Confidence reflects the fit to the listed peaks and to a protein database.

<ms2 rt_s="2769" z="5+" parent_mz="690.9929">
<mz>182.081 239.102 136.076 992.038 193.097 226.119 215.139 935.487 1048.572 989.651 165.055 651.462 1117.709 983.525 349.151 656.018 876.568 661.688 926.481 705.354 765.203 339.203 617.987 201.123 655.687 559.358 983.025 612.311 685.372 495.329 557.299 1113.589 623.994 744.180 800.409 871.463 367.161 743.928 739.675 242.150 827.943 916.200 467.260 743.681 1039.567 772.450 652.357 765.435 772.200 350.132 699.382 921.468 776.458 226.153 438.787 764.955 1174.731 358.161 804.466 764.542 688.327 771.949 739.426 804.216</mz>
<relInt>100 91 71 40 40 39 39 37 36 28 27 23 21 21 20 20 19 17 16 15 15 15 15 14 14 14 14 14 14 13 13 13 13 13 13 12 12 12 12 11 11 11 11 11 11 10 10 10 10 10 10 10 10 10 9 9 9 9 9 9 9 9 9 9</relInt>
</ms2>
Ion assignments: 136.076 = immonium Y; 182.081 = y1; 215.139 = a2; 226.119 = internal PQ; 226.153 = internal PK; 239.102 = y2; 242.150 = internal QI; 339.203 = internal IPQ; 349.151 = y3-H2O; 350.132 = y3-NH3; 367.161 = y3; 467.260 = internal PQLQ; 557.299 = b9++; 623.994 = b16+++; 661.688 = b17+++; 685.372 = b11++; 688.327 = y6-NH3; 699.382 = b18+++; 705.354 = y6; 827.943 = b14++; 871.463 = b15++; 916.200 = b24+++; 926.481 = b16-H2O++; 935.487 = b16++; 983.025 = b17-H2O++; 983.525 = b17-H2O++ isotope; 992.038 = b17++; 1039.567 = b18-H2O++; 1048.572 = b18++; 1113.589 = b9
Proposed peptides:
- EITEQRKIDQKAVDSQILPKIKAIPQLQGY: probable, 90%
Modified residues: none | Chemical formula: C154H260N42O47 | Theoretical neutral mass: 3449.9246 Da | Precursor error: +1.0 ppm | Matched intensity: 61% | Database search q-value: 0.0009 | Protein: Large ribosomal subunit protein eL6 (RPL6, Q02878) | Measured neutral mass: 3449.928 Da | Stretches of unproven order: E1-D9, Q10-K11, A12-D14, P19-I24, P25-L27

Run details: The sample derives from Homo sapiens. Recorded for this sample: strain: HEK 293T; extract: chymotrypsin digest. Protease: chymotrypsin. The measurements used Q Exactive as the mass spectrometer and HCD for fragmentation.